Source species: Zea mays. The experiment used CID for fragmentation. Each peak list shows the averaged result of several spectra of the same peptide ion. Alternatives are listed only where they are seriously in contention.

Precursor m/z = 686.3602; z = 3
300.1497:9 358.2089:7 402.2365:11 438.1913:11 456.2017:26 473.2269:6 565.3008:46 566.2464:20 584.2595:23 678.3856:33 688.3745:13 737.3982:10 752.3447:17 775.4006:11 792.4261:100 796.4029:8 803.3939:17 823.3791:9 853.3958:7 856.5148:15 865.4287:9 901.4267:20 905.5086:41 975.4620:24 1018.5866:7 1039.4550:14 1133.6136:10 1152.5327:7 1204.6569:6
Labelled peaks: 792.43 y6; 565.30 y4; 905.51 y7; 678.39 y5; 456.20 b5; 584.26 b6; 566.25 b6-H2O; 1039.46 b11; 775.40 y6-NH3; 438.19 b5-H2O; 402.24 y3; 737.40 y13(2+); 1133.61 y9; 300.15 internal-ADL; 1018.59 y8; 853.40 b9; 1152.53 b12; 1204.66 y10
Rank 1: ESAPAQPTAADLINLYNIR, probability 99%
Chemical formula: C90H145N25O30; Monoisotopic mass: 2056.0589 Da; Matched intensity: 73%; Cleavages seen: 10 of 18; Order taken from the database: E1-A5, P7-A9, N17-R19